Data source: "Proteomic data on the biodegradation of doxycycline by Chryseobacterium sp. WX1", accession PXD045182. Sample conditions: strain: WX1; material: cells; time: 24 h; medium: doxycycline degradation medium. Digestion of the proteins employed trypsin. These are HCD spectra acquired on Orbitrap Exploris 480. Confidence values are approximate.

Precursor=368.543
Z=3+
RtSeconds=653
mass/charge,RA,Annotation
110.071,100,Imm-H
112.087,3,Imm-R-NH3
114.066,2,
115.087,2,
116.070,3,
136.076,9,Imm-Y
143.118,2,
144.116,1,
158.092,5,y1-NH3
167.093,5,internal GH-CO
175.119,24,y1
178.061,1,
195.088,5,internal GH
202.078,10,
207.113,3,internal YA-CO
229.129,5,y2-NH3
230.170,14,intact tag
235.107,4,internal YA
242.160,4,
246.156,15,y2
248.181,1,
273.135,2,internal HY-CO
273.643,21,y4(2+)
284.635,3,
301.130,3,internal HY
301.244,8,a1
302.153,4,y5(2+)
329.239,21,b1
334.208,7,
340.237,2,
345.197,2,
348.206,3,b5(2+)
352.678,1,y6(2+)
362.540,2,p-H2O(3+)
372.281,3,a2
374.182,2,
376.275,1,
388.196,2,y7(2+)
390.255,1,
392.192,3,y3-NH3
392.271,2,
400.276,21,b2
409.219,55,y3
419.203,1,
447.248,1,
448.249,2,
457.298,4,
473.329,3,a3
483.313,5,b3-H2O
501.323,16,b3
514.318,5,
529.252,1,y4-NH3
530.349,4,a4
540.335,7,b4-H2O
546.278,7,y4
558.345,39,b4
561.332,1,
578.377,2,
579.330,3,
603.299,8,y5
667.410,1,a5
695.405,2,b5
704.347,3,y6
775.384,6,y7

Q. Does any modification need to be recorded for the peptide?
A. Yes, namely a TMT 6/10/11-plex tag on the N-terminus.

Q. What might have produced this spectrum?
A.
  [TMT6plex]-VATGHYAR, probability 0.99

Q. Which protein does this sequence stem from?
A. tRNA-specific 2-thiouridylase MnmA (mnmA, A0AAD0YXP4, Chryseobacterium indologenes), residues 120 to 127 (other genes whose proteins hold it: 1).

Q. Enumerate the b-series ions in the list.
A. b1, b2, b3, b4 and b5.